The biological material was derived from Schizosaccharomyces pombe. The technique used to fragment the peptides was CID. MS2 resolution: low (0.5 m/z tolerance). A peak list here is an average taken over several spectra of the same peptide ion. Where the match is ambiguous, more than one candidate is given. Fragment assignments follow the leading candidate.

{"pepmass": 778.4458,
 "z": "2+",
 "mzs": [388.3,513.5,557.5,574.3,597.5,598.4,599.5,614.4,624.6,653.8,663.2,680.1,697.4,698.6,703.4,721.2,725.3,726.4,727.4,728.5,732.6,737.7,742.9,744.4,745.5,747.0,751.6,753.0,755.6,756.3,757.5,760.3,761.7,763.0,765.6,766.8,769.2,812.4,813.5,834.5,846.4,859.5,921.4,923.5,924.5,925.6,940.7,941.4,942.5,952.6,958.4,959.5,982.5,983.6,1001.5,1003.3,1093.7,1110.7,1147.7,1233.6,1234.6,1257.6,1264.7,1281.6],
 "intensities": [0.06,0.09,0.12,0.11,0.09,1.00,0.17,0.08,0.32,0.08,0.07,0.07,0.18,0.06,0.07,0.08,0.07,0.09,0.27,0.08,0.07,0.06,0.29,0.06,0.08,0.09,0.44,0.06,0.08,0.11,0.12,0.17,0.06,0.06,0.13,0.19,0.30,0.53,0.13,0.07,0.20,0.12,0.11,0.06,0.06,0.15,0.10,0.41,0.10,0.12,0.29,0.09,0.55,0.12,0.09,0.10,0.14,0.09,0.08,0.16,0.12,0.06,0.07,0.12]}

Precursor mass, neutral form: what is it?
1554.877 Da, calculated as (m/z − 1.00728) × 2.

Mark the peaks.
y3 +IQK: 388.3
y5 +PL: 598.4
y6 +V: 697.4
y7 +D: 812.4
y8 +I: 925.6
y9 +G: 982.5
y10 +Q: 1110.7
y11 +F: 1257.6
b5: 574.3
b7 +GI: 744.4
b8 +D: 859.5
b9 +V: 958.4
b12 +PLI: 1281.6
b7-H2O: 726.4
b7-NH3: 727.4
b9-NH3: 941.4
b12-NH3: 1264.7
y5 13C: 599.5
y6 13C: 698.6
b7-NH3 13C: 728.5
y7 13C: 813.5
b9-NH3 13C: 942.5
b9 13C: 959.5
y9 13C: 983.6

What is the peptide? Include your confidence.
LANFQGIDVPLIQK, 99%

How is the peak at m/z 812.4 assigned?
What appears at m/z 812.4 is y7, namely the last 7 residues (DVPLIQK), charge 1+.

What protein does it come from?
PWWP domain-containing protein2 (pdp2, O94312), residues 383 to 396.

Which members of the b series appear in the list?
b5, b7, b8, b9 and b12.